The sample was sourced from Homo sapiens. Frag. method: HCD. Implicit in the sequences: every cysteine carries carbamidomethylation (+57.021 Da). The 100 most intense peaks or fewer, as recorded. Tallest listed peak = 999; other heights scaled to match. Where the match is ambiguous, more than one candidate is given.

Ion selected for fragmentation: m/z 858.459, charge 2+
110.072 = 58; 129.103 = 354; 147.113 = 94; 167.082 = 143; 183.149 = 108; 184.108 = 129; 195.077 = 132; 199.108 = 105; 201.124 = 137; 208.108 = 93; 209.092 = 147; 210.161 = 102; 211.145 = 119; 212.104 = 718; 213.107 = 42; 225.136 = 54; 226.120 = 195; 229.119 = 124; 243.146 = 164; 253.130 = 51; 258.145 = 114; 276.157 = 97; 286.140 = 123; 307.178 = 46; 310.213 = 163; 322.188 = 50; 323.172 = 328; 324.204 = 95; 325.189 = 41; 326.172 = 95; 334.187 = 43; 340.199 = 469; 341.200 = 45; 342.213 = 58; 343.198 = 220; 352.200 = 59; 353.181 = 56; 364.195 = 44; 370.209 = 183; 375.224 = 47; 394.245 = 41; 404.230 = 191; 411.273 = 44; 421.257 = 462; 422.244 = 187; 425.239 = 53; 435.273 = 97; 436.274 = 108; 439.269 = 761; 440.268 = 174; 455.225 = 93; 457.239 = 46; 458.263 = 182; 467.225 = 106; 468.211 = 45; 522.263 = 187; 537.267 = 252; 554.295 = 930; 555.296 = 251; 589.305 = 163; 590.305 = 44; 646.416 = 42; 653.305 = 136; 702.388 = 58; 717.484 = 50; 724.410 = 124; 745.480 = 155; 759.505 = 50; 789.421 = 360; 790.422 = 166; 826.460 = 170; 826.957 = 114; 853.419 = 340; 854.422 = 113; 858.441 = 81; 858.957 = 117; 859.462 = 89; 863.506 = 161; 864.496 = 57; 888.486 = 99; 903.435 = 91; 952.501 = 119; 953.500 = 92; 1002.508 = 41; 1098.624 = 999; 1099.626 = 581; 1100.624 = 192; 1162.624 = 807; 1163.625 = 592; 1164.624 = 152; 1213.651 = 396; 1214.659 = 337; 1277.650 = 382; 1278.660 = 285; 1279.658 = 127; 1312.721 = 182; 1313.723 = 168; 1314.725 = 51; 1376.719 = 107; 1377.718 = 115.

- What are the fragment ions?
  129.103 = y1-H2O; 147.113 = y1; 183.149 = internal-PL-CO; 184.108 = a2; 195.077 = b2-NH3; 201.124 = internal-SL; 211.145 = internal-PL; 212.104 = b2; 213.107 = b2 isotope; 229.119 = internal-VE; 243.146 = internal-NK; 258.145 = y2-H2O; 276.157 = y2; 310.213 = internal-PLV; 322.188 = b3-H2O; 323.172 = b3-NH3; 326.172 = internal-DPL; 340.199 = b3; 341.200 = b3 isotope; 342.213 = internal-NKV; 343.198 = internal-KVD; 375.224 = y3; 411.273 = a4; 421.257 = b4-H2O; 422.244 = b4-NH3; 425.239 = internal-VDPL; 439.269 = b4; 440.268 = b4 isotope; 457.239 = internal-NKVD; 458.263 = y4-CH4SO; 522.263 = y4; 537.267 = b5-NH3; 554.295 = b5; 555.296 = b5 isotope; 589.305 = y5-CH4SO; 590.305 = y5-CH4SO isotope; 653.305 = y5; 702.388 = y6-CH4SO; 789.421 = y7-CH4SO; 790.422 = y7-CH4SO isotope; 826.460 = p-CH4SO^2+; 826.957 = p-CH4SO^2+ isotope; 853.419 = y7; 854.422 = y7 isotope; 863.506 = b8; 888.486 = y8-CH4SO; 1098.624 = y10-CH4SO; 1099.626 = y10-CH4SO isotope; 1100.624 = y10-CH4SO 2nd isotope; 1162.624 = y10; 1163.625 = y10 isotope; 1164.624 = y10 2nd isotope; 1213.651 = y11-CH4SO; 1214.659 = y11-CH4SO isotope; 1277.650 = y11; 1278.660 = y11 isotope; 1279.658 = y11 2nd isotope; 1312.721 = y12-CH4SO; 1313.723 = y12-CH4SO isotope; 1314.725 = y12-CH4SO 2nd isotope; 1376.719 = y12; 1377.718 = y12 isotope

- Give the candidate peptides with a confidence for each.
  PNKVDPLVSLMM(ox)VEK [98%]

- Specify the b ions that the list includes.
  b2, b3, b4, b5 and b8.

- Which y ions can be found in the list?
  y1, y2, y3, y4, y5, y7, y10, y11 and y12.

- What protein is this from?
  26S proteasome regulatory subunit 8 (PSMC5, P62195), residues 128 to 142.

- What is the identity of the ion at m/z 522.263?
  The m/z 522.263 peak is y4, meaning the last 4 residues (MVEK), charge 1+.